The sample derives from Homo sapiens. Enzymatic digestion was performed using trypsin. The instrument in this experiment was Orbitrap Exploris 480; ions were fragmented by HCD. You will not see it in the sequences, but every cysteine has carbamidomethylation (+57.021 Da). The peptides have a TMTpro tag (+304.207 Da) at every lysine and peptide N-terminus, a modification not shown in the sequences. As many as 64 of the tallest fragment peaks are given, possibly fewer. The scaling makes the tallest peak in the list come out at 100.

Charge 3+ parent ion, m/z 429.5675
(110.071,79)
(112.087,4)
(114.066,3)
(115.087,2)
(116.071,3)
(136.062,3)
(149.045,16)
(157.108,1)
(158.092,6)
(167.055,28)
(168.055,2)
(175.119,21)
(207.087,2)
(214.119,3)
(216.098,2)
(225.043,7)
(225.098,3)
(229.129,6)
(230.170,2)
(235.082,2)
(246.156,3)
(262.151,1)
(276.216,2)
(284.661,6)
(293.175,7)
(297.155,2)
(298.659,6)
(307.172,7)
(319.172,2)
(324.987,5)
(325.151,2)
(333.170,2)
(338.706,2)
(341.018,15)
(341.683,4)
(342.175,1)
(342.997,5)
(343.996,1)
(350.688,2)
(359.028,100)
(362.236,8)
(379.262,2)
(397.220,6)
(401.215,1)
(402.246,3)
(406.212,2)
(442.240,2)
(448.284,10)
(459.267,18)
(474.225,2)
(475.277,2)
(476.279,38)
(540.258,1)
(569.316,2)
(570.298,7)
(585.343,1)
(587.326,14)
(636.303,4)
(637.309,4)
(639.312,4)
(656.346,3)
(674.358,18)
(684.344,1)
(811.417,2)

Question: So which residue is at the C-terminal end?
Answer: The residue is arginine (R).

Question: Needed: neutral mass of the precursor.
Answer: Neutral mass: 1285.681 Da; formula: (m/z − 1.00728) × 3.

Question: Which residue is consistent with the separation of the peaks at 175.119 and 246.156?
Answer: The gap amounts to 71.037; the matching residue is alanine (A) at residue mass 71.037.

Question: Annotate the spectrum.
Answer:
175.119  y_1
246.156  y_2
402.246  y_4
459.267  y_5
587.326  y_6
674.358  y_7
811.417  y_8
406.212  y_8++
362.236  b_1
476.279  b_2
307.172  b_3++
350.688  b_4++
157.108  y_1-H2O
158.092  y_1-NH3
229.129  y_2-NH3
442.240  y_5-NH3
570.298  y_6-NH3
656.346  y_7-H2O
298.659  b_3-NH3++
341.683  b_4-H2O++
342.175  b_4-NH3++
448.284  a_2
585.343  a_3
207.087  HS-H2O internal
214.119  GGV internal
216.098  SQ internal
225.098  HS internal
110.071  Imm-H
112.087  Imm-R-NH3

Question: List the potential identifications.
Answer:
  GNHSQGGVAR (high, 99%)

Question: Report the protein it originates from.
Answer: NEDD4-binding protein 2 (N4BP2, Q86UW6), residues 1732 to 1741.